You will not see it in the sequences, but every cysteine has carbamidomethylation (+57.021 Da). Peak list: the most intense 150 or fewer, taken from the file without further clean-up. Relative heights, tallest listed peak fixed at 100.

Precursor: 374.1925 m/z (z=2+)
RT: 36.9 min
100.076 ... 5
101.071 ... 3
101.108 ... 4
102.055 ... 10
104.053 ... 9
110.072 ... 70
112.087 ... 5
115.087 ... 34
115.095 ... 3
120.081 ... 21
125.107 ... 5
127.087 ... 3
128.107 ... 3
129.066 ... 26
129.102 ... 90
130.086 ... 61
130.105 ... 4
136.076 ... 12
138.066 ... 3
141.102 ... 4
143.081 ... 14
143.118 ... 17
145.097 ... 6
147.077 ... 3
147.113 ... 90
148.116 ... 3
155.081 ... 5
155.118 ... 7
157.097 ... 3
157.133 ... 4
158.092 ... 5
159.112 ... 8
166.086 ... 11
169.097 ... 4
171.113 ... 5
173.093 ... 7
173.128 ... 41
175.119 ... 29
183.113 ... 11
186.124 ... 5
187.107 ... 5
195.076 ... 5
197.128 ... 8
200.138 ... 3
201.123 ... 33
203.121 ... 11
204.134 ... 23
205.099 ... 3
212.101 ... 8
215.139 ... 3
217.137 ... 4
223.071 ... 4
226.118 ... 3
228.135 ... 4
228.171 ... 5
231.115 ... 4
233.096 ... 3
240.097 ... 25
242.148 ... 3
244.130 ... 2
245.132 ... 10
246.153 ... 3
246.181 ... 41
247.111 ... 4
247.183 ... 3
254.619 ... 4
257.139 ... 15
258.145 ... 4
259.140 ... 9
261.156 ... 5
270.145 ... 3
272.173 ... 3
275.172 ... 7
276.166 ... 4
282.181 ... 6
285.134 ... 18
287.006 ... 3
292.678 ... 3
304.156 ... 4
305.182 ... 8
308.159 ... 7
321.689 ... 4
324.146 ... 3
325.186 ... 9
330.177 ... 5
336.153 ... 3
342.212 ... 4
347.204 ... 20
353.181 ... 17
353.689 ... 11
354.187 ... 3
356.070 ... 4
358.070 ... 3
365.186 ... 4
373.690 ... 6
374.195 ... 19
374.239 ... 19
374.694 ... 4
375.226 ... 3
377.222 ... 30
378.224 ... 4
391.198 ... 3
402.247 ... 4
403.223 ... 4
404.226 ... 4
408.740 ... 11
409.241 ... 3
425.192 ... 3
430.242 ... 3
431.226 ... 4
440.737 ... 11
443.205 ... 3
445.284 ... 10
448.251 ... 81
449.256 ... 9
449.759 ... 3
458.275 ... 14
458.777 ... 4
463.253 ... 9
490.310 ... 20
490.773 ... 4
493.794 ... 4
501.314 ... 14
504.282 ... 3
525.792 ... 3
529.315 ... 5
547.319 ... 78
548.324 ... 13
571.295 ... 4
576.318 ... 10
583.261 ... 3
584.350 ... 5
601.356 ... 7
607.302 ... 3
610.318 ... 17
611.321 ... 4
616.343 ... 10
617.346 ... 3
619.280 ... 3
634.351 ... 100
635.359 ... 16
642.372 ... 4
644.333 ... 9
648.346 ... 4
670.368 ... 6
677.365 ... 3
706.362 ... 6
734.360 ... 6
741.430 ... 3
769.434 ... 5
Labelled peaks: y1 147.11, y1-H2O 129.10, imm(H) 110.07, y1-NH3 130.09, y2 204.13, imm(F) 120.08, precursor²⁺ 374.20, b2 285.13, y6 610.32, a2 257.14, y5 463.25, y3 305.18, y2-NH3 187.11, y2-H2O 186.12, a2 isotope 258.15, y6 isotope 611.32, precursor²⁺ isotope 374.69, precursor-H2O²⁺ 365.19, imm(K) 101.11, y1-H2O isotope 130.11, y1 isotope 148.12, b3-H2O 324.15, b4 443.21, b4-H2O 425.19, b6-H2O 583.26
Proposed peptides:
* HFGTTGK, probability 0.95
Theoretical neutral mass: 746.3711 Da; Precursor error: -0.9 ppm; Share of listed intensity explained: 29%; Precursor neutral mass: 746.370 Da; Residues the ladder does not order: G3-T4

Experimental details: Source organism: Mus musculus. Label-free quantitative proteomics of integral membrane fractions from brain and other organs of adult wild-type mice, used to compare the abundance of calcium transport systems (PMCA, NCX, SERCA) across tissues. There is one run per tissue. The sample: genotype: wild type; material: skeletal muscle; extract: integral membrane fraction (carbonate-extracted); time: adult. Enzymatic digestion was performed using trypsin.